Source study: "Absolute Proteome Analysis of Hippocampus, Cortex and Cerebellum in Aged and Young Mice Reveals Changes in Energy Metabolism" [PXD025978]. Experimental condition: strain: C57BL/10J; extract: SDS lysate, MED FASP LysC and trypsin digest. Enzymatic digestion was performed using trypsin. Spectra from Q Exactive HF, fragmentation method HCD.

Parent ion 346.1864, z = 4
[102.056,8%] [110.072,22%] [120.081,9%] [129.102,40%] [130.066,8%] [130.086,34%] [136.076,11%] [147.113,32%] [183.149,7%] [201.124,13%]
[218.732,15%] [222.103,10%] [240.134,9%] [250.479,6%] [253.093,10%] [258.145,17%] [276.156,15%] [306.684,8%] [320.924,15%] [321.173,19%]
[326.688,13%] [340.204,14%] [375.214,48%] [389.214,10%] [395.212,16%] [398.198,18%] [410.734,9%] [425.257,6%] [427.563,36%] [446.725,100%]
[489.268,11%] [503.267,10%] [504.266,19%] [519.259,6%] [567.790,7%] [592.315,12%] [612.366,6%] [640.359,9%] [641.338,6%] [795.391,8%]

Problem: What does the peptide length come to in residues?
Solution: Residues: 11.

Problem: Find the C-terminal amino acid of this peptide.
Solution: Residue: lysine (K).

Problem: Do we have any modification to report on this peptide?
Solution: No, there is none to report.

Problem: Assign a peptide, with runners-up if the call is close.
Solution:
* TPIRSWHDIEK - 99%

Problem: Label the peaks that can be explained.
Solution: 129.102 -> y1-18; 427.563 -> y10^3; 130.086 -> y1-17; 147.113 -> y1; 110.072 -> imm. H; 504.266 -> y4; 321.173 -> y10^4 M+1; 258.145 -> y2-18; 395.212 -> y9^3; 320.924 -> y10^4; 276.156 -> y2; 592.315 -> y9^2; 640.359 -> int. PIRSW; 130.066 -> y2-17^2; 102.056 -> imm. E